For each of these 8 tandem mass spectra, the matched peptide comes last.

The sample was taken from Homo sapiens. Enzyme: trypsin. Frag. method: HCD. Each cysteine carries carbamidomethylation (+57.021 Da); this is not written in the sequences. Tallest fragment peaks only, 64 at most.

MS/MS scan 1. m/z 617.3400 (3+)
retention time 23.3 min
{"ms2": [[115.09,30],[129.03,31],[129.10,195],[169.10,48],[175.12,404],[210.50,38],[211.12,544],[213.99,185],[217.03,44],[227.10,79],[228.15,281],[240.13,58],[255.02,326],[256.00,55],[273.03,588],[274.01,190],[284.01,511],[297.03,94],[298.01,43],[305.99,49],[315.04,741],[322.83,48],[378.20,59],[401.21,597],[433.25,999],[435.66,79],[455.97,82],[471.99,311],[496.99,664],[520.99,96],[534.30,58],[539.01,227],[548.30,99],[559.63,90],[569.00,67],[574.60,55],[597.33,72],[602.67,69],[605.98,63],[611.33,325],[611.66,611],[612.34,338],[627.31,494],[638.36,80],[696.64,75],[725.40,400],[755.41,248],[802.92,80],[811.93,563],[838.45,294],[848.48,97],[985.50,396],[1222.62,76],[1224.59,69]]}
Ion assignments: y1 (175.12), y3 (401.21), y5 (627.31), y6 (755.41), y6²⁺ (378.20), y8 (985.50), y14²⁺ (811.93), b2 (228.15), b8²⁺ (433.25), b10²⁺ (548.30), b11²⁺ (612.34), b13²⁺ (725.40), b15²⁺ (838.45), y14-H2O²⁺ (802.92), b2-NH3 (211.12), b8-NH3 (848.48), p-H2O³⁺ (611.33), p-NH3³⁺ (611.66), internal PE (227.10), internal PLRVGD (638.36)
Proposed peptide: ARPLRVGDTEKPEPER - 0.90
Mods: none; Monoisotopic mass: 1848.9806 Da; Cleavages seen: 6 of 15; Protein match: Splicing factor C9orf78 (C9orf78, Q9NZ63); Protein positions: 245-260

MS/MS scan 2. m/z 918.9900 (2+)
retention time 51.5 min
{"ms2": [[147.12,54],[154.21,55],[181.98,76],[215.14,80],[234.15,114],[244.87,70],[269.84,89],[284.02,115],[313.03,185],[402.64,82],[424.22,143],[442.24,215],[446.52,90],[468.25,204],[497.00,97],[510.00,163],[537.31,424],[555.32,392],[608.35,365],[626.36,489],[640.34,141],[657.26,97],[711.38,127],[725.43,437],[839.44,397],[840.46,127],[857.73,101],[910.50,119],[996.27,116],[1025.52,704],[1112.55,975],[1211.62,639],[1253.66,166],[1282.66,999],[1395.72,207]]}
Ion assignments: y1 (147.12), y2 (234.15), y4 (468.25), y6 (640.34), y7 (711.38), y8 (839.44), y9 (1025.52), y10 (1112.55), y11 (1211.62), y12 (1282.66), b4 (442.24), b5 (555.32), b6 (626.36), b7 (725.43), b4-H2O (424.22), b5-H2O (537.31), b6-H2O (608.35), a2 (215.14)
Proposed peptide: EIAQLAVSWQATAYASK - 0.90
Mods: none; Monoisotopic mass: 1835.9418 Da; Cleavages seen: 11 of 16

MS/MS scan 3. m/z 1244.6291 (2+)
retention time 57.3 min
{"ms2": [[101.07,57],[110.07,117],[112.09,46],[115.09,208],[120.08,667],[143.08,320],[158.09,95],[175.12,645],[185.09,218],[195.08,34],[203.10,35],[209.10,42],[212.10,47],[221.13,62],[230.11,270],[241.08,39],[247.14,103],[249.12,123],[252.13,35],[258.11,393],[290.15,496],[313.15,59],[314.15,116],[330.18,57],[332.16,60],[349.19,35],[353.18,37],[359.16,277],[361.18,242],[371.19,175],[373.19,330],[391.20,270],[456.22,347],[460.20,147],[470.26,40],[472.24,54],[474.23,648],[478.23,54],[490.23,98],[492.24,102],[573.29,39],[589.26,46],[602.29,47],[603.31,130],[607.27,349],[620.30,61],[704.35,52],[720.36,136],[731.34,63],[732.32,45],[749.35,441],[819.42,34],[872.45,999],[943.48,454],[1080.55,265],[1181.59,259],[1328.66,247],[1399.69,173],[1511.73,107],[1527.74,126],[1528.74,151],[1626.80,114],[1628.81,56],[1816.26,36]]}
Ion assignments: y1 (175.12), y3 (361.18), y4 (490.23), y5 (603.31), y6 (704.35), y8 (872.45), y9 (943.48), y10 (1080.55), y11 (1181.59), y12 (1328.66), y13 (1399.69), y14 (1527.74), b1 (143.08), b2 (290.15), b3 (391.20), b4 (492.24), b5 (620.30), b6 (749.35), y1-NH3 (158.09), b3-H2O (373.19), b4-H2O (474.23), b5-H2O (602.29), b6-H2O (731.34), b6-NH3 (732.32), b13-NH3 (1528.74), a1 (115.09), internal TT-H2O (185.09), internal TT (203.10), internal HA (209.10), internal TQ-H2O (212.10), internal FT-CO (221.13), internal TQ (230.11), internal FT (249.12), internal QE (258.11), internal QEL-H2O (353.18), internal TQE (359.16), internal QEL (371.19), internal TTQE (460.20), internal QELV (470.26), internal TQEL (472.24), internal FTTQ (478.23), imm(Q) (101.07), imm(H) (110.07), imm(R-NH3) (112.09), imm(F) (120.08)
Proposed peptide: (carb)-VFTTQELVQAFTHAPATLEADR - 0.99
Mods: carbamylation on the N-terminus; Monoisotopic mass: 2487.2394 Da; Cleavages seen: 18 of 21; Protein match: Activator of 90 kDa heat shock protein ATPase homolog 1 (AHSA1, O95433); Protein positions: 225-246

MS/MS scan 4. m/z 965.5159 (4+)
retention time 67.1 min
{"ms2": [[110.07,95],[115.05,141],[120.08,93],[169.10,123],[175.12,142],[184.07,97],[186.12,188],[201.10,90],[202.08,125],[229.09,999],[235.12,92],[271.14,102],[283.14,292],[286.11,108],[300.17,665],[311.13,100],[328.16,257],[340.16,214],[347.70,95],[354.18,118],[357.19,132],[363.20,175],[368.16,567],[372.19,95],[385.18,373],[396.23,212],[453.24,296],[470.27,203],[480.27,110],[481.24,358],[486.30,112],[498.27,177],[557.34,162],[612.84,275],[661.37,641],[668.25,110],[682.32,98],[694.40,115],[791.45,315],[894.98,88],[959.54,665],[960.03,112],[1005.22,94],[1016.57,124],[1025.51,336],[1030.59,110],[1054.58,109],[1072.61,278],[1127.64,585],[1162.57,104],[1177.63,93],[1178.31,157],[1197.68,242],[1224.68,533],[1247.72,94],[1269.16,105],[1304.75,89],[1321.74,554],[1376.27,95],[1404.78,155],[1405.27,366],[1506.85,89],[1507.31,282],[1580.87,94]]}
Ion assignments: y1 (175.12), y4 (486.30), y5 (557.34), y6 (694.40), y6²⁺ (347.70), y7 (791.45), y7²⁺ (396.23), y9 (959.54), y9²⁺ (480.27), y10 (1030.59), y11 (1127.64), y12 (1224.68), y12²⁺ (612.84), y13 (1321.74), y13²⁺ (661.37), y20²⁺ (1072.61), y22²⁺ (1197.68), y26²⁺ (1376.27), y27²⁺ (1404.78), y34³⁺ (1177.63), b2 (115.05), b3 (229.09), b4 (328.16), b5 (385.18), b6 (498.27), b25²⁺ (1269.16), b4-NH3 (311.13), b5-NH3 (368.16), b6-NH3 (481.24), b8-NH3 (682.32), a3 (201.10), a4 (300.17), a5 (357.19), a6 (470.27), internal PA (169.10), internal NS-H2O (184.07), internal NS (202.08), internal PH (235.12), internal GNV (271.14), internal PPPA (363.20), internal GINS (372.19), imm(H) (110.07), imm(F) (120.08)
Proposed peptide: GGNVGINSFGFGGSNVHIILRPNTQPPPAPAPHATLPR with an M+1 precursor - 0.85
Mods: none; Monoisotopic mass: 3857.0238 Da; Cleavages seen: 19 of 37; Protein match: Fatty acid synthase (FASN, P49327); Protein positions: 385-422

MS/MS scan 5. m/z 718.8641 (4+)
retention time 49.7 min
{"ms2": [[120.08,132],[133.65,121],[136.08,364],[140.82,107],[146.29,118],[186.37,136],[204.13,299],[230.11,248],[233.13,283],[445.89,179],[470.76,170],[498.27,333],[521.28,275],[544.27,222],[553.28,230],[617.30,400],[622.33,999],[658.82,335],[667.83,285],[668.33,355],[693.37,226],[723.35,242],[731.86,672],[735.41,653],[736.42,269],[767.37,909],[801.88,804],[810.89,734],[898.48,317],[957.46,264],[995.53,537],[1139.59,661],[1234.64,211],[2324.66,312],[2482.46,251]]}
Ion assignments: y2 (204.13), y5 (521.28), y6 (622.33), y7 (735.41), y8 (898.48), y9 (995.53), y9²⁺ (498.27), y11 (1139.59), b7 (693.37), b11²⁺ (617.30), b12²⁺ (667.83), b13²⁺ (731.86), b14²⁺ (767.37), b15²⁺ (810.89), y12-H2O (1234.64), y18-H2O²⁺ (957.46), b10-NH3²⁺ (544.27), b12-H2O²⁺ (658.82), b13-NH3²⁺ (723.35), b15-H2O²⁺ (801.88), internal TQ (230.11), imm(F) (120.08), imm(Y) (136.08), b12²⁺ iso1 (668.33)
Proposed peptide: KAHELGGFTYETQASLSGPYLTSVMGK - 0.99
Mods: none; Monoisotopic mass: 2871.4113 Da; Cleavages seen: 13 of 26; Protein match: Transcobalamin-2 (TCN2, P20062); Protein positions: 361-387

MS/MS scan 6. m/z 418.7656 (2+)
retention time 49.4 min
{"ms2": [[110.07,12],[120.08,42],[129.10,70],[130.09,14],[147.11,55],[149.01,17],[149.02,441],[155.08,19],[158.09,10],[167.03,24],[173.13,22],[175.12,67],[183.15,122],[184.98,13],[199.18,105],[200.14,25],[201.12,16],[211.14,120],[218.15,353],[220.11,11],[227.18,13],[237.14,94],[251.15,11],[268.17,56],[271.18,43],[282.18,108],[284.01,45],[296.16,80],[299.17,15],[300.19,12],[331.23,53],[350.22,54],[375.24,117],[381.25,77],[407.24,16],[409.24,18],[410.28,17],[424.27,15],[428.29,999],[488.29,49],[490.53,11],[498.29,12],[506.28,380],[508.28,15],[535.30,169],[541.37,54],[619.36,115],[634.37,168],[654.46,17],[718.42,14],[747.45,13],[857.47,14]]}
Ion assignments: y1 (147.11), y2 (218.15), y3 (331.23), y4 (428.29), y5 (541.37), y6 (654.46), b3 (296.16), b4 (409.24), y1-H2O (129.10), y1-NH3 (130.09), y2-H2O (200.14), y2-NH3 (201.12), y4-H2O (410.28), b5-H2O (488.29), a2 (155.08), a3 (268.17), a4 (381.25), internal IP-CO (183.15), internal LI-CO (199.18), internal IP (211.14), internal LI (227.18), internal PIA (282.18)
Proposed peptide: (pyro)-QALIPIAK - 0.99
Mods: cyclisation to pyroglutamate on the N-terminus; Monoisotopic mass: 835.5167 Da; Cleavages seen: 6 of 7; Protein match: MAP7 domain-containing protein 3 (MAP7D3, Q8IWC1); Protein positions: 478-485

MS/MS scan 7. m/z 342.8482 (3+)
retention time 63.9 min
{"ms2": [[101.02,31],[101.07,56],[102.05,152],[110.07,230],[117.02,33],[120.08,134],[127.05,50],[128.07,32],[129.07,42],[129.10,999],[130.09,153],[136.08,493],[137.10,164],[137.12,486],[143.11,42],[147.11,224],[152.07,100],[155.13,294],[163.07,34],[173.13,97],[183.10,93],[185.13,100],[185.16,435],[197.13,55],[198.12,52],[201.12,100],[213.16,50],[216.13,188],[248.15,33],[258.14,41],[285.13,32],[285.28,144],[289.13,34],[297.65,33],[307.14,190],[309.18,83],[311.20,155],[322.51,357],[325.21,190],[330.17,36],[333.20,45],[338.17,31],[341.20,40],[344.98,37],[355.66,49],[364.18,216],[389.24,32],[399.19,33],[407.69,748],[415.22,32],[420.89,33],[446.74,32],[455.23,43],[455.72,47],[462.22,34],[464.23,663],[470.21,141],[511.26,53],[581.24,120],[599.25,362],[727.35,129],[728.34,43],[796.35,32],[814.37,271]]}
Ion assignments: y1 (147.11), y2 (307.14), y3 (470.21), y4 (599.25), y5 (727.35), y5²⁺ (364.18), y6 (814.37), y6²⁺ (407.69), y7²⁺ (464.23), b2 (213.16), y1-H2O (129.10), y1-NH3 (130.09), y2-H2O (289.13), y4-H2O (581.24), y5-NH3²⁺ (355.66), y7-H2O²⁺ (455.23), y7-NH3²⁺ (455.72), a2 (185.16), internal LS-CO (173.13), internal SK-H2O (198.12), internal LS (201.12), internal SK (216.13), internal KE (258.14), imm(E) (102.05), imm(Y) (136.08)
Proposed peptide: VLSKEYCK - 0.99
Mods: only the fixed ones; Monoisotopic mass: 1025.5216 Da; Cleavages seen: 7 of 7; Protein match: Filaggrin-2 (FLG2, Q5D862); Protein positions: 88-95

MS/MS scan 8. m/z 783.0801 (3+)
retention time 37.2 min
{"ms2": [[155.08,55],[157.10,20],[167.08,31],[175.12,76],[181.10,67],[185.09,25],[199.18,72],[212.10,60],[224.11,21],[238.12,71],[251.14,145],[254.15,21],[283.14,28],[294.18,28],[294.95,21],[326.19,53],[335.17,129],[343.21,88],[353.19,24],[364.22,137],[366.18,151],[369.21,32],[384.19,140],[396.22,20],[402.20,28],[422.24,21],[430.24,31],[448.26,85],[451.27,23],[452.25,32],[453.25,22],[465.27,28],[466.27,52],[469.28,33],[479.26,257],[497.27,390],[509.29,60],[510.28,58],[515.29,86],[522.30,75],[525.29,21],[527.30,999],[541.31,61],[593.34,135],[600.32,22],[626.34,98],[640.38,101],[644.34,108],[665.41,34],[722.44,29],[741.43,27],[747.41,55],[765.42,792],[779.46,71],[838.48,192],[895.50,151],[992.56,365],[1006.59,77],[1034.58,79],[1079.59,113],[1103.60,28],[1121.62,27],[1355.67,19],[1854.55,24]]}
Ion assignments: y1 (175.12), y3 (343.21), y4 (430.24), y5 (527.30), y6 (640.38), y7 (741.43), y8 (838.48), y9 (895.50), y9²⁺ (448.26), y10 (992.56), y11 (1079.59), b6 (665.41), b7 (722.44), b8 (779.46), b11 (1034.58), b12 (1121.62), b14 (1355.67), y3-NH3 (326.19), y5-H2O (509.29), y5-NH3 (510.28), b12-H2O (1103.60), a2 (199.18), a11 (1006.59), internal GP (155.08), internal PS-CO (157.10), internal PS-H2O (167.08), internal PS (185.09), internal GGP (212.10), internal PAGG (283.14), internal PGPT (353.19), internal GPTI (369.21), internal PTIPSP (593.34)
Proposed peptide: LLNRPAGGPSASM(ox)SPGPTIPSPAR - 0.99
Mods: oxidation on M13; Monoisotopic mass: 2346.2114 Da; Cleavages seen: 15 of 23; Protein match: ATP synthase mitochondrial F1 complex assembly factor 2 (ATPAF2, Q8N5M1); Protein positions: 15-38